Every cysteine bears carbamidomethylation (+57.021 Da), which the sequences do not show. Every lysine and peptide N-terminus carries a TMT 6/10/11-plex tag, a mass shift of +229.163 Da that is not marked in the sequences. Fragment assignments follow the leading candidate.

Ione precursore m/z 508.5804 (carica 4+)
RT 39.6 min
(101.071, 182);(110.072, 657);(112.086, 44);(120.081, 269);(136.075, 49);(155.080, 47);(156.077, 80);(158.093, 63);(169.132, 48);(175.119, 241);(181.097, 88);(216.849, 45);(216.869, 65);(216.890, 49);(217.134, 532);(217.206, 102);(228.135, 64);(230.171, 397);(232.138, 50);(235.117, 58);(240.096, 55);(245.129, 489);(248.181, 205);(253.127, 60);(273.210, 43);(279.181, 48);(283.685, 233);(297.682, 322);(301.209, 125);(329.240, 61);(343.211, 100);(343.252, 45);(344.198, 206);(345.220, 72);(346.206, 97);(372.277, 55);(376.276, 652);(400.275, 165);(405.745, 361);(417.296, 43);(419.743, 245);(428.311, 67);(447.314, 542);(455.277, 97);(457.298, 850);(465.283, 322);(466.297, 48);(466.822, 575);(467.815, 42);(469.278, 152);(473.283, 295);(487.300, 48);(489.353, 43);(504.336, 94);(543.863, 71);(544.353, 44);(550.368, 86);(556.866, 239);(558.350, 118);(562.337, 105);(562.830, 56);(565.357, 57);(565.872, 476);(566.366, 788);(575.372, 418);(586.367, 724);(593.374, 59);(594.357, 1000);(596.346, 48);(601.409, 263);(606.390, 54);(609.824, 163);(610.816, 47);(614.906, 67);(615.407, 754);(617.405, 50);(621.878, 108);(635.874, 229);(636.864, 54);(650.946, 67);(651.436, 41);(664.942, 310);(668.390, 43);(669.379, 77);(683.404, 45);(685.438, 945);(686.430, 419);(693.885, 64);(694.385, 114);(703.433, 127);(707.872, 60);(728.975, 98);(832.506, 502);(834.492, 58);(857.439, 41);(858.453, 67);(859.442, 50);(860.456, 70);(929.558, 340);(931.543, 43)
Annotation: {"376.276": "y1", "447.314": "y2", "703.433": "y4", "329.240": "b1", "428.311": "b2", "575.372": "b3", "466.822": "b4++", "565.872": "b6++", "615.407": "b7++", "664.942": "b8++", "728.975": "b9++", "558.350": "y3-NH3", "556.866": "b6-H2O++", "101.071": "imm. Q", "120.081": "imm. F", "230.171": "cleaved tag"}
Match: VVFKPTVVQQAK
Assignment confidence: near certain, 99%
Mods: only the fixed ones; Chemical formula: C87[13C]12H166N19[15N]3O22; Calculated monoisotopic mass: 2030.2861 Da; Error: +3.2 ppm; Organism: Rattus norvegicus; Order taken from the database: P5-T6
Another precursor seems to contribute: AVGHPFVIQLGR, charge 3, m/z 508.31; its peaks: y1 175.119, b2 400.275, b3 457.298, y4 473.283, y5 586.367, b4 594.357, y6 685.438, y7 832.506, y8 929.558

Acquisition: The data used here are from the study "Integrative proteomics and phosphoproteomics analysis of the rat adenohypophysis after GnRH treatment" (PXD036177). The biological material was derived from Rattus norvegicus. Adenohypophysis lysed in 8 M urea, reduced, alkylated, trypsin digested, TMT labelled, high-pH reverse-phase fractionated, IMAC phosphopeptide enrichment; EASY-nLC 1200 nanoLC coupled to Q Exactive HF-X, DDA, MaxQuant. The sample: material: adenohypophysis; multiplexed conditions: negative control and GnRH (gonadorelin) treated. Cleaved with trypsin. Precursors were fragmented using HCD.